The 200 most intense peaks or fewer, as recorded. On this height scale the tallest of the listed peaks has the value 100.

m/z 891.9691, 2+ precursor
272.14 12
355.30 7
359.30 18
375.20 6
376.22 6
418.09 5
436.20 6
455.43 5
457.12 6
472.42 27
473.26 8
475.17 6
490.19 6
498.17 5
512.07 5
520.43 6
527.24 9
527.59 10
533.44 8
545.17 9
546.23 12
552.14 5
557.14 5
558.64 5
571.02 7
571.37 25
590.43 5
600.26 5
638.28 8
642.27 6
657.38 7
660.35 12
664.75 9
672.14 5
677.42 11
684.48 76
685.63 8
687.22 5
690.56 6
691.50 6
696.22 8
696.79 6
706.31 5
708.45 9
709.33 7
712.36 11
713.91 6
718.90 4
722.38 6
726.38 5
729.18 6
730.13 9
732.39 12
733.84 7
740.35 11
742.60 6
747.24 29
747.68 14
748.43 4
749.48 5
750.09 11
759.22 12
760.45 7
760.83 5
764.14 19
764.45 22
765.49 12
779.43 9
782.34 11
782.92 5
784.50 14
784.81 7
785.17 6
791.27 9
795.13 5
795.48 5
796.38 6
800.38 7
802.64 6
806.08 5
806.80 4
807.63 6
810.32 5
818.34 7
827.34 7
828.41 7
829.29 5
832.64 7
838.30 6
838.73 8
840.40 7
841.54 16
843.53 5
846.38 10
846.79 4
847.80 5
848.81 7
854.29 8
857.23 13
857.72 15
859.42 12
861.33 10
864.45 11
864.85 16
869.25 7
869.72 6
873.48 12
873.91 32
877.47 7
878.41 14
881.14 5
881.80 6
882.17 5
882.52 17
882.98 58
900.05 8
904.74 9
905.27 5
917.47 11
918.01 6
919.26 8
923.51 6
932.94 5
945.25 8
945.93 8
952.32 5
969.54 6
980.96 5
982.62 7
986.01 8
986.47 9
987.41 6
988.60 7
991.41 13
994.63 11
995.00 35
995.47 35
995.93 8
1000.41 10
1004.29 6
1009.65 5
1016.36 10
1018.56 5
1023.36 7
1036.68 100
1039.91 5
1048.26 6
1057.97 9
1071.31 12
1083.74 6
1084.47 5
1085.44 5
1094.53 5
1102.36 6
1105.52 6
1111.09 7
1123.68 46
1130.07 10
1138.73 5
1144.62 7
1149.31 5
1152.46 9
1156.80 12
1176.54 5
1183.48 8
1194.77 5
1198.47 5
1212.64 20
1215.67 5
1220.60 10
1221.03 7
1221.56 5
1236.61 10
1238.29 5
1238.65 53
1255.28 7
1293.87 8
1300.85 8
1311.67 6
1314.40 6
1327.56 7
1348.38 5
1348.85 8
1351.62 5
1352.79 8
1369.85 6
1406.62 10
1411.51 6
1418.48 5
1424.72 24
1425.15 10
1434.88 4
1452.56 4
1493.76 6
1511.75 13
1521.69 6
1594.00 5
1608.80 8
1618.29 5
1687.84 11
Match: GLC(+57.02)TLDSPPSAIVLSPR (prob. 99%)
Molecular formula: C77H131N21O25S
Theoretical neutral mass: 1781.9346 Da
Precursor error: -6.1 ppm
Share of listed intensity explained: 30%
Bond coverage: 9 of 16
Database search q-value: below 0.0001
Species: Prymnesium parvum
Observed mass: 1781.924 Da
Peak annotations: [(1036.68, "y10"), (684.48, "y6"), (882.98, "p-H2O²⁺"), (1238.65, "y12"), (1123.68, "y11"), (747.24, "b7"), (472.42, "y4"), (571.37, "y5"), (1424.72, "b14"), (1212.64, "b12"), (359.30, "y3"), (1511.75, "b15"), (272.14, "y2"), (660.35, "b6"), (1406.62, "b14-H2O"), (1220.60, "y12-H2O"), (545.17, "b5"), (527.24, "b5-H2O"), (473.26, "y4 M+1"), (685.63, "y6 M+1"), (1608.80, "b16"), (1311.67, "b13"), (923.51, "b9-H2O"), (642.27, "b6-H2O"), (1493.76, "b15-H2O"), (1434.88, "y14-H2O")]

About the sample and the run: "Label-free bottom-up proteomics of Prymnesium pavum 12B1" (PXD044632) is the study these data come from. The sample is from Prymnesium parvum. Conditions of this sample: strain: 12B1; material: lyophilized cell pellet; extract: tryptic peptides (urea/SDS lysate). For digestion, trypsin was used. Instrument: Orbitrap Fusion (fragmentation by CID). Fragment tolerance: 0.5 m/z.